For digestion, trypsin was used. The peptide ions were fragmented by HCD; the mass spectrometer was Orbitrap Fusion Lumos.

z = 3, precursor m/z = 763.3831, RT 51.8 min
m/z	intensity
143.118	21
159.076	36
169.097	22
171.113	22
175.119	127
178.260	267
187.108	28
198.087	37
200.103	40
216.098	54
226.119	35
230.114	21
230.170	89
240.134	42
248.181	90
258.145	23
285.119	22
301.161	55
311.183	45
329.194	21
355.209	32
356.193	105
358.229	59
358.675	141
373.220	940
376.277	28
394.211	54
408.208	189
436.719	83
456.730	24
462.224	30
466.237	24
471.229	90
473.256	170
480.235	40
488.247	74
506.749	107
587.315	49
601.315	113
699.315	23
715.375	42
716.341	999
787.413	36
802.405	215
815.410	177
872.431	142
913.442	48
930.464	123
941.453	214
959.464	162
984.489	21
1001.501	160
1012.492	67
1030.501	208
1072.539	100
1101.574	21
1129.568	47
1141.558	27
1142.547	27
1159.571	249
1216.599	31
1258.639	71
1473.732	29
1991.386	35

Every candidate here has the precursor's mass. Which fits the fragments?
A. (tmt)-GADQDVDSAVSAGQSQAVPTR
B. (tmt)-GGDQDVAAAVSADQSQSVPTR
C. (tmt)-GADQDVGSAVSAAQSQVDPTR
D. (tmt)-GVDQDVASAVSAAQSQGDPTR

C
b and y ions matched in the spectrum: 9 for A, 3 for B, 22 for C and 10 for D.

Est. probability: 0.99
Annotated peaks:
175.119 y1 +R
373.220 y3 +PT
488.247 y4 +D
587.315 y5 +V
715.375 y6 +Q
802.405 y7 +S
930.464 y8 +Q
1001.501 y9 +A
1072.539 y10 +A
1159.571 y11 +S
1258.639 y12 +V
1473.732 y15 +GSA
358.229 b2 +(tmt)-GA
473.256 b3 +D
601.315 b4 +Q
716.341 b5 +D
815.410 b6 +V
872.431 b7 +G
959.464 b8 +S
1030.501 b9 +A
1129.568 b10 +V
1216.599 b11 +S
355.209 y3-H2O
356.193 y3-NH3
913.442 y8-NH3
456.730 y8-H2O++
1141.558 y11-H2O
1142.547 y11-NH3
699.315 b5-NH3
941.453 b8-H2O
1012.492 b9-H2O
787.413 a6
1101.574 a10
143.118 int. AV-CO
159.076 int. SA
169.097 int. VS-H2O
171.113 int. AV
187.108 int. VS
198.087 int. QS-H2O
200.103 int. AQ
216.098 int. QS
230.114 int. SAA
240.134 int. SAV-H2O
258.145 int. SAV
230.170 cleaved tag